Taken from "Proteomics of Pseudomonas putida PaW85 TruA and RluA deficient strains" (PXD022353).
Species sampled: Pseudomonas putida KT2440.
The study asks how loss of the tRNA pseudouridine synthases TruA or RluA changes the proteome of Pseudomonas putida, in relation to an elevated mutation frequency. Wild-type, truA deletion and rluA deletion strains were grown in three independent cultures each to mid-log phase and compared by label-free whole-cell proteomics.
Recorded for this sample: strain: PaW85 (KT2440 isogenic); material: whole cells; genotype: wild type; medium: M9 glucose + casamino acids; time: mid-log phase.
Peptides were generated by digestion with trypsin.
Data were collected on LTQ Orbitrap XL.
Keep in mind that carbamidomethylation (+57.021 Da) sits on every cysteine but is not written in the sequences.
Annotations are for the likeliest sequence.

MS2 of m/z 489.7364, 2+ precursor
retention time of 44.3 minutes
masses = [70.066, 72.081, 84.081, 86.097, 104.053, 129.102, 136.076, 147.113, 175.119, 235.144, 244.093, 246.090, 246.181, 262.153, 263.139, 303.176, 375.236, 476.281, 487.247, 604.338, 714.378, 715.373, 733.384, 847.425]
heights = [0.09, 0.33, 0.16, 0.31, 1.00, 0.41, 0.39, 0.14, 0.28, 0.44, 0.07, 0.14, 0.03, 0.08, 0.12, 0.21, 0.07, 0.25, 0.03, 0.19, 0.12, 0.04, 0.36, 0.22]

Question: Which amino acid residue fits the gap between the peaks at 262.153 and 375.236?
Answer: Between the peaks lies a gap of 113.083, matching leucine or isoleucine (L/I), for which the residue mass is 113.084.

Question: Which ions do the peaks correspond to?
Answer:
175.119: y(1) +R
262.153: y(2) +S
375.236: y(3) +L
476.281: y(4) +T
604.338: y(5) +Q
733.384: y(6) +E
847.425: y(7) +N
246.090: b(2) +MN
715.373: y(6)-H2O
244.093: internal NE
86.097: imm L/I
104.053: imm M

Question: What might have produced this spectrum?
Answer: MNEQTLSR
Probability correct: 99%

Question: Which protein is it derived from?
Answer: tRNA (Adenine(22)-N(1))-methyltransferase (trmK, Q88H66), residues 1 to 8.

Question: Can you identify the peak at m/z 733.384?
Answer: It is y(6) at m/z 733.384: the last 6 residues (EQTLSR), charge 1+.

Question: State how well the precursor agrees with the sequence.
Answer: The computed m/z is 489.7373; the error is therefore -1.8 ppm.